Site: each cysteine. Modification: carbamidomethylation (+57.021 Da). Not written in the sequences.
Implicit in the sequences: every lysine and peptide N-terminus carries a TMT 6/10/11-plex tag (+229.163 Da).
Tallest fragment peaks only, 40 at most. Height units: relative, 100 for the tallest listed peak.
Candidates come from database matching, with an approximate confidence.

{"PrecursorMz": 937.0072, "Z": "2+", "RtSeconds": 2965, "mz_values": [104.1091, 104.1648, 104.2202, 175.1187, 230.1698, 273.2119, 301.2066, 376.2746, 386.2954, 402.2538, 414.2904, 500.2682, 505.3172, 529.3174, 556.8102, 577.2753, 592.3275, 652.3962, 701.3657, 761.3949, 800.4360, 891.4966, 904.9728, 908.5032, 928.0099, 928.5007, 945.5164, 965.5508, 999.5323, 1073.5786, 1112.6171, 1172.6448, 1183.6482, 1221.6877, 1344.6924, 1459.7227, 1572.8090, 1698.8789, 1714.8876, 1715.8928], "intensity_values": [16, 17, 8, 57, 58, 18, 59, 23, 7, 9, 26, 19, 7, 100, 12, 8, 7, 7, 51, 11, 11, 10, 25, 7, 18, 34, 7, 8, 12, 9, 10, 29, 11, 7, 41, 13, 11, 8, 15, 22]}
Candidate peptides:
1. ALDGDVQALALCIER [almost certain, 99%]
Mods: only the fixed ones; Molecular formula: C77[13C]4H138N21[15N]O26S; Bond coverage: 11 of 14; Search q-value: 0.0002; Neutral mass: 1872.000 Da; Order not shown by the fragments: G4-D5, C12-E14
Annotation: 175.1187 is y(1), 577.2753 is y(4), 761.3949 is y(6), 945.5164 is y(8), 1073.5786 is y(9), 1172.6448 is y(10), 1344.6924 is y(12), 1459.7227 is y(13), 1572.8090 is y(14), 301.2066 is b(1), 414.2904 is b(2), 529.3174 is b(3), 701.3657 is b(5), 800.4360 is b(6), 928.5007 is b(7), 999.5323 is b(8), 1112.6171 is b(9), 1183.6482 is b(10), 1698.8789 is b(14), 273.2119 is a(1), 386.2954 is a(2), 928.0099 is precursor-H2O^2+, 230.1698 is tag ion

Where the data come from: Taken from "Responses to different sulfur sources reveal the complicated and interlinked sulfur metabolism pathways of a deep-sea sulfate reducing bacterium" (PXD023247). The sample derives from Oceanidesulfovibrio marinus. Conditions of this sample: run type: fraction series; strain: CS1; material: cells. The enzyme used for digestion was trypsin. The spectra come from Q Exactive Plus, and fragmentation was by HCD.